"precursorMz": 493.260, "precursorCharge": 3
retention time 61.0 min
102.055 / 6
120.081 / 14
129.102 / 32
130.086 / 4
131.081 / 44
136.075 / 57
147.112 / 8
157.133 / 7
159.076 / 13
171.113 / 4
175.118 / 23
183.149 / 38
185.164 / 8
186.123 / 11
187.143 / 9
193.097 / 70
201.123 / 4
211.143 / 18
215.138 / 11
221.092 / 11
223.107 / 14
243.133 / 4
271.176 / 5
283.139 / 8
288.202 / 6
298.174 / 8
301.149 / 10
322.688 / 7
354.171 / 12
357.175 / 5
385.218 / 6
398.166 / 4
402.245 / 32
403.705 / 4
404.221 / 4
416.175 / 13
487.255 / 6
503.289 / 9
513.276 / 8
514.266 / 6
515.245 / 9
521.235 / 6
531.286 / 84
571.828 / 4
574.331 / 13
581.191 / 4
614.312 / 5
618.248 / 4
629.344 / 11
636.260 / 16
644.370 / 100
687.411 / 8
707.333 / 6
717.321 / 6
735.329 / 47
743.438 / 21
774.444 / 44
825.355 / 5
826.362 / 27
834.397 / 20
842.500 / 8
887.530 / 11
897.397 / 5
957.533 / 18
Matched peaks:
175.118	y(1)+ +R
288.202	y(2)+ +L
402.245	y(3)+ +N
531.286	y(4)+ +E
644.370	y(5)+ +I
322.688	y(5)++
743.438	y(6)+ +V
842.500	y(7)+ +V
957.533	y(8)+ +D
571.828	y(10)++ +GK
629.344	y(11)++ +D
221.092	b(2)+ +GY
521.235	b(5)+ +DGK
636.260	b(6)+ +D
735.329	b(7)+ +V
834.397	b(8)+ +V
271.176	y(2)-NH3+
385.218	y(3)-NH3+
513.276	y(4)-H2O+
514.266	y(4)-NH3+
618.248	b(6)-H2O+
717.321	b(7)-H2O+
193.097	a(2)+
707.333	a(7)+
487.255	precursor-H2O+++
186.123	internal-GK
215.138	internal-IE-CO
243.133	internal-IE
301.149	internal-DGK
357.175	internal-IEN
416.175	internal-DGKD
102.055	Imm-E
136.075	Imm-Y
Proposed peptide: GYDGKDVVIENLR - 99%
Modifications: none
Calculated monoisotopic mass: 1476.7573 Da
Intensity explained: 62%
Bonds covered: 10 of 12
Measured neutral mass: 1476.758 Da
Residues the ladder does not order: G1-Y2, G4-K5

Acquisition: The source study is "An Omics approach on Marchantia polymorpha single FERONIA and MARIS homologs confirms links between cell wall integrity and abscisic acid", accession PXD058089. Derived from Marchantia polymorpha. Sample details: run type: fraction series; material: thallus with rhizoids; pooled conditions: Tak-1, Tak-2, Mpfer-1, Mpmri-1; extract: strong cation exchange fractionation; fraction: SCX fraction 7. Proteins were subjected to digestion with trypsin. Spectra were recorded on Q Exactive Plus using HCD fragmentation.